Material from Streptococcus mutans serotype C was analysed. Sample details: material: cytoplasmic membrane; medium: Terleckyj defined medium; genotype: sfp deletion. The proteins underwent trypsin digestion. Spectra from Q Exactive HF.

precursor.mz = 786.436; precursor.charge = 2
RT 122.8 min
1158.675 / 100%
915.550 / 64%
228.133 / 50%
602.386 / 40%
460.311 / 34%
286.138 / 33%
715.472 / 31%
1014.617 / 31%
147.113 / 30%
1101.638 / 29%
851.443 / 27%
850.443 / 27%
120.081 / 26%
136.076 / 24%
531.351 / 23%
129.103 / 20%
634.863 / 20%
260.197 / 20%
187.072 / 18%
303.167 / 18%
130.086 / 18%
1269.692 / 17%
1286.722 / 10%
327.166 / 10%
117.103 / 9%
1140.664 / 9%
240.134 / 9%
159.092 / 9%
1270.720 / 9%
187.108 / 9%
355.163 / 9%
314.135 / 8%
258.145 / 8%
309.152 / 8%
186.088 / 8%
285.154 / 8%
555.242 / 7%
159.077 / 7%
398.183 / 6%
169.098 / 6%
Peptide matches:
1. ADVQGSVEALAASLLK	very high
PTMs: none | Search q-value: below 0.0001 | From protein: Translation initiation factor IF-2 (infB, Q8DVP9) | Residues: 724-739 | Species: Streptococcus mutans | Order taken from the database: A1-D2, E8-A9, S13-L14
Marked peaks: 1158.68 [y12], 915.55 [y9], 228.13 [internal VQ], 602.39 [y6], 460.31 [y4], 286.14 [b3], 715.47 [y7], 1014.62 [y10], 147.11 [y1], 1101.64 [y11], 531.35 [y5], 129.10 [y1-H2O], 634.86 [y13-H2O^2], 260.20 [y2], 187.07 [b2], 130.09 [y1-NH3], 1269.69 [y13-NH3], 1286.72 [y13], 1140.66 [y12-H2O], 187.11 [internal SV], 258.15 [a3], 186.09 [internal QG], 285.15 [internal VQG], 159.08 [a2], 169.10 [internal SV-H2O]